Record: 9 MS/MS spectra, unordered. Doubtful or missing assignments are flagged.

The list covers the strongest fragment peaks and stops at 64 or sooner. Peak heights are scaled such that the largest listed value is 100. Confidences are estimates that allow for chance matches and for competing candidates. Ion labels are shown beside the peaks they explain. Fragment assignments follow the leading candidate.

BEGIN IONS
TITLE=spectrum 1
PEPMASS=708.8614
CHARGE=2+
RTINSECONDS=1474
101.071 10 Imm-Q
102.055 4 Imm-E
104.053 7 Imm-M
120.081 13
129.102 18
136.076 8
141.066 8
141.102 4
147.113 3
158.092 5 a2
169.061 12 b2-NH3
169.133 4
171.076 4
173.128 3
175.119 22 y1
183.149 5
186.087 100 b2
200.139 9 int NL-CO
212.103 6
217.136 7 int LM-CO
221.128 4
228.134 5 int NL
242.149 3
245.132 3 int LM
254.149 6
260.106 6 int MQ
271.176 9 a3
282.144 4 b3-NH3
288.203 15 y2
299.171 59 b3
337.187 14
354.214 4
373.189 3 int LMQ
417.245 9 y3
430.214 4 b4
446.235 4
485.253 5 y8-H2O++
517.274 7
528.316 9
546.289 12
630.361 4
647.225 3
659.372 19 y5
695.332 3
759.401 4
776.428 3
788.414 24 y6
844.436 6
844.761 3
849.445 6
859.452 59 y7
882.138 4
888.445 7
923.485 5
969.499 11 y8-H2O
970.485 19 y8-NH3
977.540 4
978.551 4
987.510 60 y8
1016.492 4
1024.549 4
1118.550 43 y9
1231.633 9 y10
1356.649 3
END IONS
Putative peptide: ANLMQAEVE[Methyl]ELR [0.20]; or ANLMQAE[Methyl]VEELR [0.15]; or something unlisted [0.65]
Measured neutral mass: 1415.708 Da

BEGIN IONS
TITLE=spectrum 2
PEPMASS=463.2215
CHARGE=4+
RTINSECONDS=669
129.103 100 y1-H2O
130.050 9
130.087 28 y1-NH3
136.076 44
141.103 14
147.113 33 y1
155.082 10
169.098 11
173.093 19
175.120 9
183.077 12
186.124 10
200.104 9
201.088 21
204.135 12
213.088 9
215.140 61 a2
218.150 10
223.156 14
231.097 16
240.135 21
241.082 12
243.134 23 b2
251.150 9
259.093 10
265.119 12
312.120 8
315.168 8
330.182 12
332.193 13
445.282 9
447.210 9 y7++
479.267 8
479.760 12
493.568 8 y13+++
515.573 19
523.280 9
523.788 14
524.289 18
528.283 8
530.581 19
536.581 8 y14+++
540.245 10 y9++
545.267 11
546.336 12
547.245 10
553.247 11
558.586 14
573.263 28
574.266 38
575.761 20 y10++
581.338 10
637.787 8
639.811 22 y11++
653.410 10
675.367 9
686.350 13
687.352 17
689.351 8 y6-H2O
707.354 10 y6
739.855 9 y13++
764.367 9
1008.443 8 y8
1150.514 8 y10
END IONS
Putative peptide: LEEAEKAADE[Carbamidomethyl]SERGMK [0.40]; or LEEAEKAADESE[Carbamidomethyl]RGMK [0.15]; or LEEAEKAADESERGM[Carbamidomethyl]K [0.10]; or something unlisted [0.35]
Measured neutral mass: 1848.857 Da

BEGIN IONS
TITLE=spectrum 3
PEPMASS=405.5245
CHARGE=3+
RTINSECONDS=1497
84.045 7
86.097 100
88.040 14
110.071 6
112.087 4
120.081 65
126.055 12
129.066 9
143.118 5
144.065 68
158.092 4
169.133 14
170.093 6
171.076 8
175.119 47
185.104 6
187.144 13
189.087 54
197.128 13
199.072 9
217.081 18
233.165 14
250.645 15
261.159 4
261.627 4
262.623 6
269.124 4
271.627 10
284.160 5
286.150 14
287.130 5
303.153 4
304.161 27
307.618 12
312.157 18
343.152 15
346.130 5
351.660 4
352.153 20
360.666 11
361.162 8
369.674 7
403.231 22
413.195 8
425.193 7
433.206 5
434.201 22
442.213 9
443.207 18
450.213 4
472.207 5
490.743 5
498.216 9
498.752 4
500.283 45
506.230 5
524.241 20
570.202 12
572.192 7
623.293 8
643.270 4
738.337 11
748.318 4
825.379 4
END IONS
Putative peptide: none found
Measured neutral mass: 1213.552 Da

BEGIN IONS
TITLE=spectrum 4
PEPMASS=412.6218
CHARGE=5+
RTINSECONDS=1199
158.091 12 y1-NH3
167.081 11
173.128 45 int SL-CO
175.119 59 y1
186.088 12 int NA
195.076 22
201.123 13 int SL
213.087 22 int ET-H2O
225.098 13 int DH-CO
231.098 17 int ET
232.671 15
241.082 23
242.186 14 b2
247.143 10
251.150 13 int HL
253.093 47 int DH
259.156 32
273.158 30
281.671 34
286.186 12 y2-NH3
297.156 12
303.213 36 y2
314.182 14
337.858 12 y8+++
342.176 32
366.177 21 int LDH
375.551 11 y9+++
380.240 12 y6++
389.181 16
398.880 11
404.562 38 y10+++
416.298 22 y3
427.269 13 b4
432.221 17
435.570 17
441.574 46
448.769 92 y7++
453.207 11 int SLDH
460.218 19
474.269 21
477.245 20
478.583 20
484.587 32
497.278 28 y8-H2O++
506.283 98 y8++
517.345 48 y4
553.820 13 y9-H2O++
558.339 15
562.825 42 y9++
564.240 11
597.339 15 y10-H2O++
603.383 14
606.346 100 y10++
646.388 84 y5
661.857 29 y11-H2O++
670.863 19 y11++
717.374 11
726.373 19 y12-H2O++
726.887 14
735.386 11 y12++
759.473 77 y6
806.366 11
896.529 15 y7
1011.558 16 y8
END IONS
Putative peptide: VK[Methyl]NAYEESLDHLETLKR [0.85]; or something unlisted [0.15]
Mass error: -0.9 ppm; Protein: Myosin-4 (MYH4, Q9Y623); Species: Homo sapiens; Measured neutral mass: 2058.073 Da; Order taken from the database: V1-K2, N3-A4

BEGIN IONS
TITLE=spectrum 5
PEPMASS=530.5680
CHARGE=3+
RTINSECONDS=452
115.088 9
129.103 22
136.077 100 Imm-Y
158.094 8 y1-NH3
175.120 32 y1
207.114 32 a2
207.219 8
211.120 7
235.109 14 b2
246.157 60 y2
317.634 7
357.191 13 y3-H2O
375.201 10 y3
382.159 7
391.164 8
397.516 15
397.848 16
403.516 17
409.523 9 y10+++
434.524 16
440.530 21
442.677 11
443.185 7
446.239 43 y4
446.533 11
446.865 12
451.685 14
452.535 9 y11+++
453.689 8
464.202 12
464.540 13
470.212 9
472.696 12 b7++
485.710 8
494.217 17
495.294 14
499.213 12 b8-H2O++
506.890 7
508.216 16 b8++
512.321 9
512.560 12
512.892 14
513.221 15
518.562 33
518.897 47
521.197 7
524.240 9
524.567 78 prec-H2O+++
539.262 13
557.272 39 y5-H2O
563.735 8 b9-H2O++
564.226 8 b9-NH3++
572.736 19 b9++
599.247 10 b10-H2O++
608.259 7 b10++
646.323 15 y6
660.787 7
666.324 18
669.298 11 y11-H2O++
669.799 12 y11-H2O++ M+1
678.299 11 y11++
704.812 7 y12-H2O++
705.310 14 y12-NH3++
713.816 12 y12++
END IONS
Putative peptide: YAEERDRAEAEAR + an aluminium ion in place of three protons (+23.958 Da) (site open) [0.90]
Measured neutral mass: 1588.682 Da

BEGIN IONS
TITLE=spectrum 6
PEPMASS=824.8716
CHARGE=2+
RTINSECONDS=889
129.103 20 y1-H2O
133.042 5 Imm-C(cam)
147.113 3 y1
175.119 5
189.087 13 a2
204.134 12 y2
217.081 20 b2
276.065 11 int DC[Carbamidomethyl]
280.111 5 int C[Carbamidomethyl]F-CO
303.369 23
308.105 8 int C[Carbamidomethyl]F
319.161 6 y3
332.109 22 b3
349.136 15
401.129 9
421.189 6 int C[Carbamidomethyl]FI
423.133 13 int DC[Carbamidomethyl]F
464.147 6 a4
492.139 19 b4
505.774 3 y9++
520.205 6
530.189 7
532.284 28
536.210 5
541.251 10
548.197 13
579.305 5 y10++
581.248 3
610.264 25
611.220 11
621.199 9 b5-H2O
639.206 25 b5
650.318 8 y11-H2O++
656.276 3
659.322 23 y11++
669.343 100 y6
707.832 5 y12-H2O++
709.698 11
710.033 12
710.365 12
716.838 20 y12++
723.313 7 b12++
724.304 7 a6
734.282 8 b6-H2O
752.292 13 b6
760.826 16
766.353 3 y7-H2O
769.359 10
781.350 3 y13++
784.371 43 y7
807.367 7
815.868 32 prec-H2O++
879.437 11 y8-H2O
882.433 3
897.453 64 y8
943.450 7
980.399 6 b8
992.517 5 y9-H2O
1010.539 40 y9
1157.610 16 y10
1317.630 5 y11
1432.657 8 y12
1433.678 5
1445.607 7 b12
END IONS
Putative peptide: SEDC[Carbamidomethyl]FILDHGK[Formyl]DGK [0.85]; or something unlisted [0.15]
Mass error: +5.3 ppm; Measured neutral mass: 1647.729 Da; Order taken from the database: H9-K11

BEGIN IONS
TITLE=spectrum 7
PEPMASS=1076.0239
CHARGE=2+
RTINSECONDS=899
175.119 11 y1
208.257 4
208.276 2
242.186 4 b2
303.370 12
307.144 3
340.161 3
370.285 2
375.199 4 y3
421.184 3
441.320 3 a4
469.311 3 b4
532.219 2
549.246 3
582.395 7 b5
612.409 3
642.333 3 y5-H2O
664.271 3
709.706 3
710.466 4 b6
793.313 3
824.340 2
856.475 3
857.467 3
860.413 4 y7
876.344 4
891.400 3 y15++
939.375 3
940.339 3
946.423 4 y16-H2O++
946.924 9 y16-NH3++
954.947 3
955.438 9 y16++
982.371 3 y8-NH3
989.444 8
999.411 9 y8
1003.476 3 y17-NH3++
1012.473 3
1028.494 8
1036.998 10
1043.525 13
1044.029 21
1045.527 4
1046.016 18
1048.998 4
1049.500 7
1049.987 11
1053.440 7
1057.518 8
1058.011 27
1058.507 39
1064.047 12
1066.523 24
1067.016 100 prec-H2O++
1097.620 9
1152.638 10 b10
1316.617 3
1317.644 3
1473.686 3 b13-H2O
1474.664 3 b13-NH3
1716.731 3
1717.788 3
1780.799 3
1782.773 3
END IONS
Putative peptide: KIQVLQQQADDAEERAER with an aluminium ion in place of three protons (+23.958 Da) (unlocalised) [0.90]
Measured neutral mass: 2150.033 Da

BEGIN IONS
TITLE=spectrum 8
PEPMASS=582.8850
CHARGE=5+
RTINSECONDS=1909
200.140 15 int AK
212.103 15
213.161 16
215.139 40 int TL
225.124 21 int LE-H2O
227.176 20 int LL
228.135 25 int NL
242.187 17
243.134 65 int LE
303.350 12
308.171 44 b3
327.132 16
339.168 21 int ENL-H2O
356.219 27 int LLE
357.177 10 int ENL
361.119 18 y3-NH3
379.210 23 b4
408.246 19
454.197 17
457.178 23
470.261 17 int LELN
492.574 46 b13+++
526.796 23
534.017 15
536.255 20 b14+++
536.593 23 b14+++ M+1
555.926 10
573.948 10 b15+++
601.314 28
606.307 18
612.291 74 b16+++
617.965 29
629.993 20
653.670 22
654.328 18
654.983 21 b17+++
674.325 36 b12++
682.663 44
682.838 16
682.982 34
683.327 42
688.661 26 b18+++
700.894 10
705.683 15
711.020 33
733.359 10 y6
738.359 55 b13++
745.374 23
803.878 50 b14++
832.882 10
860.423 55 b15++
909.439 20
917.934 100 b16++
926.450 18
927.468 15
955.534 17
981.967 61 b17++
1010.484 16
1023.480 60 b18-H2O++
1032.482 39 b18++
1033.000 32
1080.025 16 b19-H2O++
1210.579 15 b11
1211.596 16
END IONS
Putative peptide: VAHAKEENLSMHQMLDQTLLELNNM at M+1 [0.90]
Measured neutral mass: 2909.389 Da (M+1 peak); Order taken from the database: V1-H3, K5-M11, L20-M25

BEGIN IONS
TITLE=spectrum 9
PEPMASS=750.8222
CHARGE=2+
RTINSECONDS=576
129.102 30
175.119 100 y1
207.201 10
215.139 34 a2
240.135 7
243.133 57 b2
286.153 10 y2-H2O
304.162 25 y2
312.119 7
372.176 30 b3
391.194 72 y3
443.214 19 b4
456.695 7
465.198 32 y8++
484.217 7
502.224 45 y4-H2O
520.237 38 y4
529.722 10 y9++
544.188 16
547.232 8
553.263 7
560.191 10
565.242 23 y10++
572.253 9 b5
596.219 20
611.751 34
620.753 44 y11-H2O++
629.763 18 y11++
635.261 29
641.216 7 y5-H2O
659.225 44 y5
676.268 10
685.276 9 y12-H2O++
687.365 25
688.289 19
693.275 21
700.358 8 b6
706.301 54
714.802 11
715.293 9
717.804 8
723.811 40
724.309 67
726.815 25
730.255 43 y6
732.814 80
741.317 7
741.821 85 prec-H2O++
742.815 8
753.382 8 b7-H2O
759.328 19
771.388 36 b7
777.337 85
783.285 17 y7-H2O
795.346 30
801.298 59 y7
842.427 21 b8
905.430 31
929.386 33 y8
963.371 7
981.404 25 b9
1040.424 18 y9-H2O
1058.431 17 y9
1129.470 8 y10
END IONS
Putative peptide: LEEAEKAADESER + an aluminium ion in place of three protons (+23.958 Da) (site open) [0.90]
Measured neutral mass: 1499.630 Da

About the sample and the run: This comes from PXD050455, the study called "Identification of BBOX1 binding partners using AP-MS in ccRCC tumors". Taxonomy: Homo sapiens. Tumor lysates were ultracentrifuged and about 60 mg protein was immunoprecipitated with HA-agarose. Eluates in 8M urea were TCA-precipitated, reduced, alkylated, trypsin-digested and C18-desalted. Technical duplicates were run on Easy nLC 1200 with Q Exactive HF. Recorded for this sample: material: cell-derived xenograft tumor; extract: HA-agarose immunoprecipitate, tryptic digest. Proteolysis: trypsin. The instrument in this experiment was Q Exactive HF; ions were fragmented by HCD.